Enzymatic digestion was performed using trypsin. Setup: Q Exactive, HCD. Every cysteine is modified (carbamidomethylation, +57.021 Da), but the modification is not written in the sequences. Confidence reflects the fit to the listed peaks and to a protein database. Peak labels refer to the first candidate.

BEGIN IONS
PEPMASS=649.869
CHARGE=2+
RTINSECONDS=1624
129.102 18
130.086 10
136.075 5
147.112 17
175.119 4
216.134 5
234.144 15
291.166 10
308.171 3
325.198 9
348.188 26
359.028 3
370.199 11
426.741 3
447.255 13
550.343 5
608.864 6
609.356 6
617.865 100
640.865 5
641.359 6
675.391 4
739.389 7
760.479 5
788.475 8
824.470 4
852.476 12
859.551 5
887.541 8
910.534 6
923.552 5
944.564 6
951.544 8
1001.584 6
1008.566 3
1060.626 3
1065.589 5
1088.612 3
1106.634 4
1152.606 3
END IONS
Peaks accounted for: 147.112 -> y1+, 234.144 -> y2+, 291.166 -> y3+, 348.188 -> y4+, 447.255 -> y5+, 325.198 -> b3+, 739.389 -> b7+, 370.199 -> b7++, 852.476 -> b8+, 426.741 -> b8++, 951.544 -> b9+, 1008.566 -> b10+, 1065.589 -> b11+, 1152.606 -> b12+, 129.102 -> y1-H2O+, 130.086 -> y1-NH3+, 216.134 -> y2-H2O+, 910.534 -> y10-CH4SO+, 308.171 -> b3-NH3+, 675.391 -> b7-CH4SO+, 788.475 -> b8-CH4SO+, 887.541 -> b9-CH4SO+, 944.564 -> b10-CH4SO+, 1001.584 -> b11-CH4SO+, 1088.612 -> b12-CH4SO+, 923.552 -> a9+, 617.865 -> precursor-CH4SO++, 640.865 -> precursor-H2O++, 641.359 -> precursor-NH3++
Putative peptide: PARPM[+15.9949]VAIVGGSK (0.98)
Molecular formula: C56H99N17O16S | Explained intensity: 87% | Backbone bonds with an ion: 7 of 12 | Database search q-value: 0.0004 | Observed mass: 1297.723 Da | Termini: one end was not made by the enzyme | Stretches of unproven order: P1-R3, P4-A7